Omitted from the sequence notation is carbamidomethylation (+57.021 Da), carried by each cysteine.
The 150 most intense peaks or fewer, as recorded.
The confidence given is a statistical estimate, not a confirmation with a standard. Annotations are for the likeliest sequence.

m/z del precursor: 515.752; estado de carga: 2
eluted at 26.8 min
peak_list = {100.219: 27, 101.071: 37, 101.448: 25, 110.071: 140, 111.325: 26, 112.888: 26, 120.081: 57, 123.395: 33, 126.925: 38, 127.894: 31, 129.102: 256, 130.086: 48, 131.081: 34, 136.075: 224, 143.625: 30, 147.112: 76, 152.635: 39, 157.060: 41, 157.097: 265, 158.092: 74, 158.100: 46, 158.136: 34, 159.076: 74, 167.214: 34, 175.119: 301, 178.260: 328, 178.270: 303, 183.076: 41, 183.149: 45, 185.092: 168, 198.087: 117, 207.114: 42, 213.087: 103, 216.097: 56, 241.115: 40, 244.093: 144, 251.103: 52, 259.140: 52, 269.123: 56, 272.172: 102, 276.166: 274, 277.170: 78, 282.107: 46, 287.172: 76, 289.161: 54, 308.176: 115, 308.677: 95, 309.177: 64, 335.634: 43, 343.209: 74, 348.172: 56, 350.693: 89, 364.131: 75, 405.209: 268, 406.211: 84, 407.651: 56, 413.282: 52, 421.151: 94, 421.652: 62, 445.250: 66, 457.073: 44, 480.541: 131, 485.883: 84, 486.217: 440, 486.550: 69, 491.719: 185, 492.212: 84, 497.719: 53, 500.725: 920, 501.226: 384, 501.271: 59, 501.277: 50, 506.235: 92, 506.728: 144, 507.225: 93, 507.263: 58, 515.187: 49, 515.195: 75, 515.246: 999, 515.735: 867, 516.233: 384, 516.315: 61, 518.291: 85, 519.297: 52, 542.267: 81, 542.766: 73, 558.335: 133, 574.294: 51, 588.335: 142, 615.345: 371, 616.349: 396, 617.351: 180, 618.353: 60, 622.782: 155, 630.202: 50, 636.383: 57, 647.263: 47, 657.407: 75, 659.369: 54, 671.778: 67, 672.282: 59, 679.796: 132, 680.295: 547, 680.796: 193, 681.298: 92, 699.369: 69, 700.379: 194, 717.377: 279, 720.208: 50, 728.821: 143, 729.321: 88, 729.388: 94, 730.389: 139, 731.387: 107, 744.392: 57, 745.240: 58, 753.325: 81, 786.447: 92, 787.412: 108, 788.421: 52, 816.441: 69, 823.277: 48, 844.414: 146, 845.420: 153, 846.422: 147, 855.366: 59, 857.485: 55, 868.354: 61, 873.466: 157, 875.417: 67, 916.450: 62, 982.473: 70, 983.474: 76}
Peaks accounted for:
  175.119 y1
  343.209 y3
  700.379 y6
  350.693 y6 2+
  787.412 y7
  916.450 y8
  244.093 b2
  158.092 y1-NH3
  636.383 y6-CH4SO
  216.097 a2
  788.421 y7 isotope
Peptide call: NESPM(ox)IPAR
ID confidence: 0.90
Modified residues: oxidation on M5
Molecular formula: C42H71N13O15S
Bonds covered: 5 of 8
Precursor neutral mass: 1029.489 Da
Another precursor seems to contribute: SPDCTHDNPLETR (3+, m/z 514.56): b2 185.092, y2 276.166, y3 405.209, y4 518.291, y5 615.345, y6 729.388, y7 844.414

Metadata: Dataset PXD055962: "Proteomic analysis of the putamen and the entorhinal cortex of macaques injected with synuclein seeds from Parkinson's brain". Sample conditions: organism: Papio (baboon). The proteins were cleaved with trypsin. Acquisition details: instrument Orbitrap Fusion Lumos, fragmentation HCD.